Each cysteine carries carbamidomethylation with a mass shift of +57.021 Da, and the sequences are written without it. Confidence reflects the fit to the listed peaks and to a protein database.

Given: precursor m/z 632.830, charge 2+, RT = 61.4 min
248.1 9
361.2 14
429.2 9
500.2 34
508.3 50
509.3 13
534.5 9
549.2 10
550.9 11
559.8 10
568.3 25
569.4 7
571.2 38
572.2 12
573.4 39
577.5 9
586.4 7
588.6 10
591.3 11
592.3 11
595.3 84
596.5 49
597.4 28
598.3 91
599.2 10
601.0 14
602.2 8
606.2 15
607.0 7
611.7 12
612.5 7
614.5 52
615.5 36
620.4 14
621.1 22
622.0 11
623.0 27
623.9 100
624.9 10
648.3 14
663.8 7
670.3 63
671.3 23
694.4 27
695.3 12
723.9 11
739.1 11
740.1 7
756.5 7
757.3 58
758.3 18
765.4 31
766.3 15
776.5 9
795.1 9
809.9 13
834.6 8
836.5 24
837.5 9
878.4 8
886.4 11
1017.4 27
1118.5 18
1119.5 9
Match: [Acetyl]-SGGGQAAVSFLTK
Conf.: high, 99%
Formula: C55H89N15O19
Calculated monoisotopic mass: 1263.6459 Da
Intensity explained: 53%
Backbone bonds with an ion: 9 of 12
Order not fixed by the main ion series: G2-Q5
Explained peaks: 248.1 y_2 | 361.2 y_3 | 429.2 b_5 | 500.2 b_6 | 508.3 y_4 | 509.3 y_4 iso1 | 568.3 y_12^2 | 571.2 b_7 | 572.2 b_7 iso1 | 595.3 y_5 | 623.9 prec-H2O^2 | 670.3 b_8 | 671.3 b_8 iso1 | 694.4 y_6 | 695.3 y_6 iso1 | 757.3 b_9 | 758.3 b_9 iso1 | 765.4 y_7 | 766.3 y_7 iso1 | 836.5 y_8 | 837.5 y_8 iso1 | 886.4 b_10-H2O | 1017.4 b_11 | 1118.5 b_12 | 1119.5 b_12 iso1

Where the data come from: Proteins were digested with trypsin. The method of fragmentation was CID. Fragment m/z values are accurate only to about 0.5.